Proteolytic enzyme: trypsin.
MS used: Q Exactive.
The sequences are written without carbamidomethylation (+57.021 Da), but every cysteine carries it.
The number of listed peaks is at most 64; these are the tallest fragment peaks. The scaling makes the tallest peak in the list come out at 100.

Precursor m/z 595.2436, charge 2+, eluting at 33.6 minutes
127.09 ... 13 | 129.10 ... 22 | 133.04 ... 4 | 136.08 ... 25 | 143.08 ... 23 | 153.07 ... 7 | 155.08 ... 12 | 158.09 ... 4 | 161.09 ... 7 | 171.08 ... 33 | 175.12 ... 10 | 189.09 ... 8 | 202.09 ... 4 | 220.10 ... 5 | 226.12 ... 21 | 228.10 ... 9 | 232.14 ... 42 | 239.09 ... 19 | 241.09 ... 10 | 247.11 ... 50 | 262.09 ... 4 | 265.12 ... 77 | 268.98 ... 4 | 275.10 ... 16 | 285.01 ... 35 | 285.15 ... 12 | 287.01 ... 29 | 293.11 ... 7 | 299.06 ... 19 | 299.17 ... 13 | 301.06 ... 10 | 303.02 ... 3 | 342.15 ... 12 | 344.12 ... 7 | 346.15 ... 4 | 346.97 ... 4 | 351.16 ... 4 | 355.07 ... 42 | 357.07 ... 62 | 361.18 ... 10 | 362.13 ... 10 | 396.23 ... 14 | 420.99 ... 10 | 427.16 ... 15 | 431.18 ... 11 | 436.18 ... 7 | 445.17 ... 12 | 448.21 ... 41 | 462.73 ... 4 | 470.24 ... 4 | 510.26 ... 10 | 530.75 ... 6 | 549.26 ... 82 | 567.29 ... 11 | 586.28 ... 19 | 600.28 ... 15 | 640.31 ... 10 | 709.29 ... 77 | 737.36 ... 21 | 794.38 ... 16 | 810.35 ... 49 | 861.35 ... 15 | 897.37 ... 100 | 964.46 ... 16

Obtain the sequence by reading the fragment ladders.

A precursor at m/z 595.2436 with charge 2+ means a neutral mass of 1188.473 Da.

For the y series, read from the C-terminus and start from water plus a proton (19.018):
y1 175.12: +156.10 = R
y2 232.14: +57.02 = G
y3 361.18: +129.04 = E
y4 448.21: +87.03 = S
y5 549.26: +101.05 = T
y6 709.29: +160.03 = C(+57.02)
y7 810.35: +101.06 = T
y8 897.37: +87.02 = S
Gap between the last y ion and the whole peptide (MH+): 292.11 = a gap consistent with E + Y

Result: [292.11]STCTSEGR, incomplete where a mass is shown.

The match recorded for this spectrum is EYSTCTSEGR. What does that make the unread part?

EY weighs 292.106, for the gap of 292.11.
The peptide's calculated mass is 1188.472 Da.

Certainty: near certain, 99%
Fragment assignments: y8 at 897.37 | y5 at 549.26 | y6 at 709.29 | a2 at 265.12 | y7 at 810.35 | y2 at 232.14 | y4 at 448.21 | internal-ST-H2O at 171.08 | Y immonium at 136.08 | b2-H2O at 275.10 | y1 at 175.12 | b3-H2O at 362.13 | y3 at 361.18 | internal-ST at 189.09 | b2 at 293.11 | internal-ST-CO at 161.09 | y6-H2O^2 at 346.15 | y1-NH3 at 158.09 | C(cam) immonium at 133.04 | internal-TC at 262.09